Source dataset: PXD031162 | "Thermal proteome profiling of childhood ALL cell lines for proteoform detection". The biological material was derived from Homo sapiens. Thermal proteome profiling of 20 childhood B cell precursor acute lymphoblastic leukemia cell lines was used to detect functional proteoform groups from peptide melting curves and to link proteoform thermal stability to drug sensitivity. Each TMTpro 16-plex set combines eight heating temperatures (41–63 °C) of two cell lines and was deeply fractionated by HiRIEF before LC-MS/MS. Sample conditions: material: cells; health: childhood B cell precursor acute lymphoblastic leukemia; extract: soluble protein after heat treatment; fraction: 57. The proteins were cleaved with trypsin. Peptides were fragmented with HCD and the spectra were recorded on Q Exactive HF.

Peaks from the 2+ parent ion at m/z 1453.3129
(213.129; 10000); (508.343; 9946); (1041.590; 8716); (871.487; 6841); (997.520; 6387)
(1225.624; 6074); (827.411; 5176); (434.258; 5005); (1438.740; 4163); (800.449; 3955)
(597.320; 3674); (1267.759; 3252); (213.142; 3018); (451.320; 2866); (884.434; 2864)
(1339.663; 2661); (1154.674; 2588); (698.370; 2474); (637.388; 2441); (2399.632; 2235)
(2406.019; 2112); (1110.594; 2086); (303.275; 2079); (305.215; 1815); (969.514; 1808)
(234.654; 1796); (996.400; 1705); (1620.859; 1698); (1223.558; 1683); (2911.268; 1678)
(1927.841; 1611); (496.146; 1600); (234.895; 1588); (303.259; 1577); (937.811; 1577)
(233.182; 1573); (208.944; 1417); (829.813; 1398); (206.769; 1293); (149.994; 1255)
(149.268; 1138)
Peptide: [+304.2071]-EYTEGLLDNVTVLIGIAYEGK[+304.2071]
P(correct): 0.99
Modified residues: a TMTpro tag on the N-terminus and a TMTpro tag on K21 | Calculated monoisotopic mass: 2904.5981 Da | Share of listed intensity explained: 66% | Cleavages seen: 18 of 20 | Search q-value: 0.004 | Source protein: 3'(2'),5'-bisphosphate nucleotidase 1 (BPNT1, O95861) | Protein positions: 124-144 | Protein's organism: Homo sapiens | Measured neutral mass: 2904.611 Da
Fragment assignments: y2 508.34; y7 1041.59; y5 871.49; b6 997.52; b8 1225.62; b4 827.41; b1 434.26; b10 1438.74; y4 800.45; b2 597.32; y9 1267.76; y1 451.32; b5 884.43; b9 1339.66; y8 1154.67; b3 698.37; y3 637.39; b7 1110.59; cleaved tag 305.22; b12-H2O 1620.86